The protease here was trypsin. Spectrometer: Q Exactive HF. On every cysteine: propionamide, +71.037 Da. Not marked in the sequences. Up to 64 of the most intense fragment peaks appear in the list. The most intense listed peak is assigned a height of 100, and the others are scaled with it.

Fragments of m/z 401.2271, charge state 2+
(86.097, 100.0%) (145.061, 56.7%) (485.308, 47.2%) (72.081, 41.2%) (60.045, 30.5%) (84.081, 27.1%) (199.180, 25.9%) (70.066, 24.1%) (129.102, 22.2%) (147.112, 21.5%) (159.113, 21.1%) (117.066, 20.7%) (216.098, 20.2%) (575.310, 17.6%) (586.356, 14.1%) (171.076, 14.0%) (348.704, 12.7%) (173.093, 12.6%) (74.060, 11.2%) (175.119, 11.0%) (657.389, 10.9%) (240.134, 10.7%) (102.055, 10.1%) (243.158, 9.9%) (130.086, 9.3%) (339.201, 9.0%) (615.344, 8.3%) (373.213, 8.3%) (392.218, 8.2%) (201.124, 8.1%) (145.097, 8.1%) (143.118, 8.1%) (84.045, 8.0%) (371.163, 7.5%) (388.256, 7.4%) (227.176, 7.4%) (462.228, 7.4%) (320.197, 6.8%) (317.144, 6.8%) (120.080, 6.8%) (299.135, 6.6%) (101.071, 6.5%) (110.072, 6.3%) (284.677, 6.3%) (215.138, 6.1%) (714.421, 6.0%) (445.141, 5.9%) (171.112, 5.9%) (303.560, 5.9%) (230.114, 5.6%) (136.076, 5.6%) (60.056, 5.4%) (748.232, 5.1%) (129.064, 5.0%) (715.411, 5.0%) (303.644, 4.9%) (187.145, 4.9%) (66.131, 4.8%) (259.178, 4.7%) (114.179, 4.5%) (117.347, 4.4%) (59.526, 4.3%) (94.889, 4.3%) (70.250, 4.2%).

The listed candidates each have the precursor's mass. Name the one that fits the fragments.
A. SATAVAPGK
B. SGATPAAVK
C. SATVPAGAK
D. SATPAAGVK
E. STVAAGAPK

(B)

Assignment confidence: 99%
Matched peaks: 147.112 [y1]; 388.256 [y4]; 485.308 [y5]; 243.158 [y5++]; 586.356 [y6]; 657.389 [y7]; 714.421 [y8]; 145.061 [b2]; 216.098 [b3]; 317.144 [b4]; 129.102 [y1-H2O]; 130.086 [y1-NH3]; 284.677 [y6-H2O++]; 320.197 [y7-H2O++]; 348.704 [y8-H2O++]; 299.135 [b4-H2O]; 60.045 [a1]; 117.066 [a2]; 392.218 [p-H2O++]; 101.071 [int(GA-CO)]; 129.064 [int(GA)]; 143.118 [int(AV-CO)]; 145.097 [int(AT-CO)]; 171.112 [int(AV)]; 173.093 [int(AT)]; 230.114 [int(GAT)]; 240.134 [int(PAA)]; 339.201 [int(PAAV)]; 70.066 [immonium P]; 72.081 [immonium V]; 74.060 [immonium T]; 84.081 [immonium K-NH3]